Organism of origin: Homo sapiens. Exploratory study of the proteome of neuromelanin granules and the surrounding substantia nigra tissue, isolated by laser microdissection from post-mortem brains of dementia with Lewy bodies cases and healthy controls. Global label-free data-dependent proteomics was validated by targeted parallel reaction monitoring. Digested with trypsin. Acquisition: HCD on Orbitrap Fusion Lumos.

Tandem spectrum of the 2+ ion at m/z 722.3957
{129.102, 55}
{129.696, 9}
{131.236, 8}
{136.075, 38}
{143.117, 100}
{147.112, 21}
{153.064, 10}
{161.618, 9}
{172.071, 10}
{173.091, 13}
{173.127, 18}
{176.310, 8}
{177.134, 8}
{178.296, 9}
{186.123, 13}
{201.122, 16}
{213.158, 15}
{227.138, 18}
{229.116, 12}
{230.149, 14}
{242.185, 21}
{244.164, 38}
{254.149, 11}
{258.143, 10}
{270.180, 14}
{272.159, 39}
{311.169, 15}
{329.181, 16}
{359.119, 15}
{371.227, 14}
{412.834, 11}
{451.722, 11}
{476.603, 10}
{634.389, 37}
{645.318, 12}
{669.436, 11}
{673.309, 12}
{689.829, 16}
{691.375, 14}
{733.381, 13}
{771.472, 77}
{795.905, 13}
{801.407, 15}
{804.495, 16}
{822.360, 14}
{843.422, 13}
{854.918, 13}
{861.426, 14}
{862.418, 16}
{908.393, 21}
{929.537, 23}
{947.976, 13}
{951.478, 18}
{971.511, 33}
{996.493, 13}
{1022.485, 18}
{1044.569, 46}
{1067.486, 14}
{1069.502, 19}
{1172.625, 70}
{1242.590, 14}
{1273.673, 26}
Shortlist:
  (+57.02)-LTGADGTPPGFLLK (confidence 75%)
  another sequence or form (confidence 25%)
Precursor neutral mass: 1442.777 Da
Peaks accounted for: 147.112 = y1; 771.472 = y7; 929.537 = y9; 1044.569 = y10; 1172.625 = y12; 1273.673 = y13; 272.159 = b2; 329.181 = b3; 673.309 = b7; 129.102 = y1-H2O; 242.185 = y2-H2O; 254.149 = b2-H2O; 311.169 = b3-H2O; 143.117 = a1; 244.164 = a2; 645.318 = a7